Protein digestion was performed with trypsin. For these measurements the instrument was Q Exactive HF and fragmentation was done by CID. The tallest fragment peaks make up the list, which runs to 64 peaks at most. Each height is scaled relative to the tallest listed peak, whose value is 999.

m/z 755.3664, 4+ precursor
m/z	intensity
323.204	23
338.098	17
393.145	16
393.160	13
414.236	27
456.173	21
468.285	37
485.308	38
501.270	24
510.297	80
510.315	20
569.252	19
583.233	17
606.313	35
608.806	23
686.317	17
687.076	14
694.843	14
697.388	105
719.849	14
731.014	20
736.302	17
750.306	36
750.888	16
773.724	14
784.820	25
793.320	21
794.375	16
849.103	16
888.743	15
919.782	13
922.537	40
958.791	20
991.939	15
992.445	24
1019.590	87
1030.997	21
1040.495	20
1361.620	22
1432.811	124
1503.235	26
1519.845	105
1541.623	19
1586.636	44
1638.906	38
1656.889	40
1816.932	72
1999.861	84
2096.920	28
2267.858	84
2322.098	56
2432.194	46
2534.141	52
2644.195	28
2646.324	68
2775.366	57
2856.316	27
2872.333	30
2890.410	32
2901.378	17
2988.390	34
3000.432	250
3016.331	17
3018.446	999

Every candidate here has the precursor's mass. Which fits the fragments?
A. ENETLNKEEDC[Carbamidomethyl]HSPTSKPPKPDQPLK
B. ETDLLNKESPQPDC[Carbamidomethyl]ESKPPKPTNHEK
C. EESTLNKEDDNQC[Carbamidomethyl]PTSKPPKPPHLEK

A fits best.

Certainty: 0.99
Assignments: 323.20 -> internal KPP, 414.24 -> internal PTSK, 456.17 -> b_4-H2O, 468.29 -> y_4-NH3, 485.31 -> y_4, 510.30 -> y_9 2+, 569.25 -> b_5-H2O, 606.31 -> y_16 3+, 697.39 -> y_6, 750.31 -> b_12 2+, 784.82 -> b_13-H2O 2+, 849.10 -> y_22 3+, 922.54 -> y_8, 1019.59 -> y_9, 1031.00 -> y_18 2+, 1432.81 -> y_13, 1519.85 -> y_14, 1586.64 -> b_13, 1638.91 -> y_15-H2O, 1656.89 -> y_15, 1816.93 -> y_16, 1999.86 -> b_17, 2096.92 -> b_18, 2432.19 -> y_21, 2534.14 -> b_22, 2644.20 -> b_23-H2O, 2646.32 -> y_23, 2775.37 -> y_24, 2872.33 -> b_25, 3018.45 -> precursor